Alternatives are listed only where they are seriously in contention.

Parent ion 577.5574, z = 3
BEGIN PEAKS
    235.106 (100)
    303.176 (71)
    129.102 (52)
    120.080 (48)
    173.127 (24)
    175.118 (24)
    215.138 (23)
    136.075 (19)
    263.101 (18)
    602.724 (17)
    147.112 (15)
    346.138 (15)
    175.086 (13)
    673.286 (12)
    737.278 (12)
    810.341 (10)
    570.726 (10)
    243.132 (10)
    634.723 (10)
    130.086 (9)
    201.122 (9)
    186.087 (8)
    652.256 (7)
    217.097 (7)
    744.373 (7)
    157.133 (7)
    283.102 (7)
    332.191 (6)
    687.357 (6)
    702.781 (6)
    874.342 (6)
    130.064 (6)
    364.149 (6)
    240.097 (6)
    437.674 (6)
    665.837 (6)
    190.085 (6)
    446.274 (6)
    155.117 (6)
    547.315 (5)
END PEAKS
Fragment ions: 120.080 (immonium F), 173.127 (int. TV-CO), 175.118 (y1), 201.122 (int. TV), 235.106 (a2), 263.101 (b2), 303.176 (y2), 346.138 (b3-H2O), 364.149 (b3), 437.674 (y7++), 602.724 (y10-CH4SO++), 634.723 (y10++), 673.286 (y6-CH4SO), 737.278 (y6), 810.341 (y7-CH4SO), 874.342 (y7)
Candidates:
* DFTVSC(cam)M(ox)HGDM(ox)DQR	confident, 99%
Calculated mass: 1729.6494 Da
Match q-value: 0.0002
Organism: Phaeodactylum tricornutum
Observed mass: 1729.650 Da

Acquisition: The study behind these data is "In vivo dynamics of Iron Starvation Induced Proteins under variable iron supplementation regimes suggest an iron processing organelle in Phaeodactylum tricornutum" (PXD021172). The material is from Phaeodactylum tricornutum. Sample details: material: cells. Proteolytic enzyme: trypsin. Mass spectrometer used: Q Exactive Plus.